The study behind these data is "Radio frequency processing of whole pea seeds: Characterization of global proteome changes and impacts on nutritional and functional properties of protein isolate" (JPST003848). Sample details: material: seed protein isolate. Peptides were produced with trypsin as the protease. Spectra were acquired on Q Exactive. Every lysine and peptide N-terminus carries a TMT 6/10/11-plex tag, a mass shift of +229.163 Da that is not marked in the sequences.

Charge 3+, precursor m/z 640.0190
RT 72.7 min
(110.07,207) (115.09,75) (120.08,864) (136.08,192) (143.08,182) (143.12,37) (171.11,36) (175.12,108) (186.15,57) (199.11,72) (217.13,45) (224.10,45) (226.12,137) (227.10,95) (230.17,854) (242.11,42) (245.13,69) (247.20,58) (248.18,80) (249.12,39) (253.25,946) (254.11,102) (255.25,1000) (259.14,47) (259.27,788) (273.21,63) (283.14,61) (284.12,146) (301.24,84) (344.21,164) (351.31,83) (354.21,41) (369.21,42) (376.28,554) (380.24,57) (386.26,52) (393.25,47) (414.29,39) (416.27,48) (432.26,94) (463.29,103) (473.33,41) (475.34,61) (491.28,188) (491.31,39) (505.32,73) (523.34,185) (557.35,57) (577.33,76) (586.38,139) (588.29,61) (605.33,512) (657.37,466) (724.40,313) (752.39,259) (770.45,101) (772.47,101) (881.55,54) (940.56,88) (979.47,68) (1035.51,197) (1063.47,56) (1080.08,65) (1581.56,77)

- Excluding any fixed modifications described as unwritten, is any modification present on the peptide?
  No modifications to list.

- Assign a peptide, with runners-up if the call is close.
  #1 NFNFPEGILPQGVTR, high, 99%

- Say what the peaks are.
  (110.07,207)[unknown] (115.09,75)[unknown] (120.08,864)[immonium F] (136.08,192)[unknown] (143.08,182)[unknown] (143.12,37)[unknown] (171.11,36)[unknown] (175.12,108)[y1] (186.15,57)[unknown] (199.11,72)[unknown] (217.13,45)[unknown] (224.10,45)[unknown] (226.12,137)[unknown] (227.10,95)[unknown] (230.17,854)[whole tag] (242.11,42)[unknown] (245.13,69)[unknown] (247.20,58)[unknown] (248.18,80)[unknown] (249.12,39)[unknown] (253.25,946)[unknown] (254.11,102)[unknown] (255.25,1000)[unknown] (259.14,47)[y2-NH3] (259.27,788)[unknown] (273.21,63)[unknown] (283.14,61)[PQG internal] (284.12,146)[PEG internal] (301.24,84)[unknown] (344.21,164)[b1] (351.31,83)[unknown] (354.21,41)[unknown] (369.21,42)[unknown] (376.28,554)[unknown] (380.24,57)[unknown] (386.26,52)[unknown] (393.25,47)[unknown] (414.29,39)[unknown] (416.27,48)[unknown] (432.26,94)[y4] (463.29,103)[a2] (473.33,41)[unknown] (475.34,61)[unknown] (491.28,188)[b2] (491.31,39)[unknown] (505.32,73)[unknown] (523.34,185)[unknown] (557.35,57)[unknown] (577.33,76)[a3] (586.38,139)[unknown] (588.29,61)[b3-NH3] (605.33,512)[b3] (657.37,466)[y6] (724.40,313)[a4] (752.39,259)[b4] (770.45,101)[y7] (772.47,101)[unknown] (881.55,54)[unknown] (940.56,88)[y9] (979.47,68)[unknown] (1035.51,197)[b7] (1063.47,56)[unknown] (1080.08,65)[unknown] (1581.56,77)[unknown]